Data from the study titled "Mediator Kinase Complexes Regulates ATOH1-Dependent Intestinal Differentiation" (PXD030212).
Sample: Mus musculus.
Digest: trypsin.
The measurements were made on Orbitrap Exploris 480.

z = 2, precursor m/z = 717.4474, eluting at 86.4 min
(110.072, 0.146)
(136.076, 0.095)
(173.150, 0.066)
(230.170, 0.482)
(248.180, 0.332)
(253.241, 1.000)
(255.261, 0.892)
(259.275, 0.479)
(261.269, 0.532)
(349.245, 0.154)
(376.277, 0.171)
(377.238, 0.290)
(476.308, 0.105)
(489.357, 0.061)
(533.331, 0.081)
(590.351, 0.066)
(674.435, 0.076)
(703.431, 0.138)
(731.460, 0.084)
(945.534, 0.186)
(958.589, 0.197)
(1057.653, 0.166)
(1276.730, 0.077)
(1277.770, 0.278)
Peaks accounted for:
376.277  y1
489.357  y2
674.435  y4
731.460  y5
958.589  y8
1057.653  y9
377.238  b1
476.308  b2
533.331  b3
590.351  b4
703.431  b5
945.534  b8
349.245  a1
230.170  whole tag
Suggested sequence: [TMT6plex]-FVGGLGGQIK[TMT6plex]
Assignment confidence: very strong, 99%
Modified residues: a TMT 6/10/11-plex tag on the N-terminus and a TMT 6/10/11-plex tag on K10
Calculated monoisotopic mass: 1432.8808 Da
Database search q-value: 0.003
From protein: Laminin subunit alpha-1 (Lama1, P19137)
Protein positions: 2256-2265
Taxon: Mus musculus
Cleavage: one end was not made by the enzyme